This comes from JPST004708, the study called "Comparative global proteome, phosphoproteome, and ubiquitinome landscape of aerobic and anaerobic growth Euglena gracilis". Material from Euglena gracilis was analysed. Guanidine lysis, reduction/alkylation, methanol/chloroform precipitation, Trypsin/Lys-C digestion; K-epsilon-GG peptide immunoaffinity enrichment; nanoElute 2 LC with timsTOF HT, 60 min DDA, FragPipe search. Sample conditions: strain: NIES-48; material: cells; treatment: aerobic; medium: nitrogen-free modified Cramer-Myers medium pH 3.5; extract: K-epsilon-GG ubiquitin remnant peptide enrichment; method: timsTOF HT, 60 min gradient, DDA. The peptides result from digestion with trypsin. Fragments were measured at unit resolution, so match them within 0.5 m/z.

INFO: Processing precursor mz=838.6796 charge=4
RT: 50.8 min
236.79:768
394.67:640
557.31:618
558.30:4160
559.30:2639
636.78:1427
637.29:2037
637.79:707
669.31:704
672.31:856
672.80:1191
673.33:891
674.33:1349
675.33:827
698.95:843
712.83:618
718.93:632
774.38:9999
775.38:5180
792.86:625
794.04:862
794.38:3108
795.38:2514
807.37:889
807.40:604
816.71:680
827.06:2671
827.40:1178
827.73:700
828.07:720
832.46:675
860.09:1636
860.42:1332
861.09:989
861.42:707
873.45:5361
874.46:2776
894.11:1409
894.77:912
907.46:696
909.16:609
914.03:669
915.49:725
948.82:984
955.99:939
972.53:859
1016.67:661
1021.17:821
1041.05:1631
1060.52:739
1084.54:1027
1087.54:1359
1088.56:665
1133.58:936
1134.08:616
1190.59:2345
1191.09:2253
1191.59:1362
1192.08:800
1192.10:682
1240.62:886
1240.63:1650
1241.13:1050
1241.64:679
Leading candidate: C[Carbamidomethyl]HGRPSLSTYLAVFKIGDYVDVVTDPSVQK
Chance of being right: 0.90
Mods: carbamidomethylation on C1; Precursor mass error: -2.3 ppm; Bonds covered: 9 of 29; Neutral mass: 3350.689 Da; Order taken from the database: C1-L11, F14-V20, P26-K30
Ions assigned: y7 = 774.38, y8 = 873.45, y7 iso1 = 775.38, y5 = 558.30, b21+++ = 794.38, y8 iso1 = 874.46, b21++ = 1190.59, y19++ = 1041.05, b11++ = 636.78, b24+++ = 894.11, y10 = 1087.54, b23+++ = 860.42, b22+++ = 827.40, y17++ = 955.99, b20++ = 1133.58, y6 = 673.33, b22++ = 1240.62, y9 = 972.53, b12++ = 672.31, y10 iso1 = 1088.56